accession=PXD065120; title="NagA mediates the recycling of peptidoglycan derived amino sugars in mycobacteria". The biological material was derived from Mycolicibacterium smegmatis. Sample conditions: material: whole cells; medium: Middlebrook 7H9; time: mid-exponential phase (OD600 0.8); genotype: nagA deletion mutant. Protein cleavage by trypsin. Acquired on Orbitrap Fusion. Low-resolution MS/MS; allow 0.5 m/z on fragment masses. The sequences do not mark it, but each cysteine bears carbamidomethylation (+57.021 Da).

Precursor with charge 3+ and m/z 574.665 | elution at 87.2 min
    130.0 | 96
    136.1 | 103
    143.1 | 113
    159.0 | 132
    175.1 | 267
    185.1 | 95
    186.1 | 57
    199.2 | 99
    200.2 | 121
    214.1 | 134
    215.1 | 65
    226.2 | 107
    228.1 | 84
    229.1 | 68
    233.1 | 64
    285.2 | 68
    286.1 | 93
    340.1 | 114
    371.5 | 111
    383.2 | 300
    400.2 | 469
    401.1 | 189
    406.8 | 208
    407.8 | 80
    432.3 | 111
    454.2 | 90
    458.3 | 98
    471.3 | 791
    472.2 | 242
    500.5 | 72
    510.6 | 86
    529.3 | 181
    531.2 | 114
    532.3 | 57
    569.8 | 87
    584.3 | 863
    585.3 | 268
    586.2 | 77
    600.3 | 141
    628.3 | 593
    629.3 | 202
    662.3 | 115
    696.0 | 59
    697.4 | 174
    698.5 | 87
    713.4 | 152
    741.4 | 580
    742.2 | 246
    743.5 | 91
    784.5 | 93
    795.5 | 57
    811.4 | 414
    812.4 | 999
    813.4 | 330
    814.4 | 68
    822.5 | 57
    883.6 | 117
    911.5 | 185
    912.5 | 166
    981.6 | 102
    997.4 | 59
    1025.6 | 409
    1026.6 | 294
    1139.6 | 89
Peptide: RWDAVIAVNLLAPQR [confident]
Modified residues: none
Chemical formula: C78H128N24O20
Matched intensity: 74%
Bonds covered: 11 of 14
Source protein: 3-oxoacyl-acyl-carrier protein reductase FabG4 (fabG4, I7G1P3)
Organism: Mycolicibacterium smegmatis
Observed mass: 1720.973 Da
Order not shown by the fragments: R1-D3, P13-Q14
Matched peaks:
    130.0 | 96 = ?
    136.1 | 103 = ?
    143.1 | 113 = ?
    159.0 | 132 = Imm-W
    175.1 | 267 = y1
    185.1 | 95 = ?
    186.1 | 57 = ?
    199.2 | 99 = ?
    200.2 | 121 = ?
    214.1 | 134 = ?
    215.1 | 65 = ?
    226.2 | 107 = ?
    228.1 | 84 = ?
    229.1 | 68 = ?
    233.1 | 64 = ?
    285.2 | 68 = y2-H2O
    286.1 | 93 = y2-NH3
    340.1 | 114 = ?
    371.5 | 111 = ?
    383.2 | 300 = y3-NH3
    400.2 | 469 = y3
    401.1 | 189 = ?
    406.8 | 208 = ?
    407.8 | 80 = ?
    432.3 | 111 = ?
    454.2 | 90 = y4-NH3
    458.3 | 98 = b3
    471.3 | 791 = y4
    472.2 | 242 = y4 isotope
    500.5 | 72 = ?
    510.6 | 86 = ?
    529.3 | 181 = b4
    531.2 | 114 = ?
    532.3 | 57 = ?
    569.8 | 87 = b10 2+
    584.3 | 863 = y5
    585.3 | 268 = y5 isotope
    586.2 | 77 = ?
    600.3 | 141 = a5
    628.3 | 593 = b5
    629.3 | 202 = b5 isotope
    662.3 | 115 = b12 2+
    696.0 | 59 = ?
    697.4 | 174 = y6
    698.5 | 87 = y6 isotope
    713.4 | 152 = a6
    741.4 | 580 = b6
    742.2 | 246 = b6 isotope
    743.5 | 91 = ?
    784.5 | 93 = ?
    795.5 | 57 = b7-NH3
    811.4 | 414 = y7
    812.4 | 999 = b7
    813.4 | 330 = b7 isotope
    814.4 | 68 = ?
    822.5 | 57 = ?
    883.6 | 117 = ?
    911.5 | 185 = b8
    912.5 | 166 = ?
    981.6 | 102 = y9
    997.4 | 59 = ?
    1025.6 | 409 = b9
    1026.6 | 294 = b9 isotope
    1139.6 | 89 = ?